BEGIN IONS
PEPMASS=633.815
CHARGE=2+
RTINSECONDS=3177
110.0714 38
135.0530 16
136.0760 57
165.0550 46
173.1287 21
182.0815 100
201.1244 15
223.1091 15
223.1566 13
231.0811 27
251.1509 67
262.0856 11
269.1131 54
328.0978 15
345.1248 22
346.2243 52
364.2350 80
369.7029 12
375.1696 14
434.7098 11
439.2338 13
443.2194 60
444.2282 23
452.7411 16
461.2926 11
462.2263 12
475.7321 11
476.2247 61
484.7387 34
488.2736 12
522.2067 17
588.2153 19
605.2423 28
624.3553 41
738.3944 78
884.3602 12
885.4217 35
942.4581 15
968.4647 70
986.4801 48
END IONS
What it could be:
1. HLLPYNM[+15.9949]TVY (0.99)
Molecular formula: C59H87N13O16S | Calculated monoisotopic mass: 1265.6114 Da | Intensity explained: 65% | Backbone bonds with an ion: 8 of 9 | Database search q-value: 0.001 | Organism: Homo sapiens | Order taken from the database: H1-L2
Ions assigned:
H immonium	110.0714
Y immonium	136.0760
int. TV-CO	173.1287
y1	182.0815
int. TV	201.1244
a2	223.1566
b2	251.1509
int. NM[+15.9949]	262.0856
b3-H2O	346.2243
b3	364.2350
b6²⁺	369.7029
int. PYN	375.1696
b7-NH3²⁺	434.7098
b7²⁺	443.2194
b4	461.2926
b8-H2O²⁺	484.7387
int. PYNM[+15.9949]	522.2067
b5	624.3553
b6	738.3944
b8-H2O	968.4647
b8	986.4801

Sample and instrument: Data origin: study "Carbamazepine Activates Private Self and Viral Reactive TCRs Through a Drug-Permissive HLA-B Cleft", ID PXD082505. The analysed material came from Homo sapiens. The sample: strain: 721.221 B-lymphoblastoid cell line (monoallelic HLA); material: cells; genotype: HLA-B*15:02; treatment: no drug; extract: HLA class I-bound peptides (W6/32 immunoprecipitation, acid elution). Enzyme: none (no digestion step). The mass spectrometer used was Orbitrap Fusion, with HCD as the fragmentation method.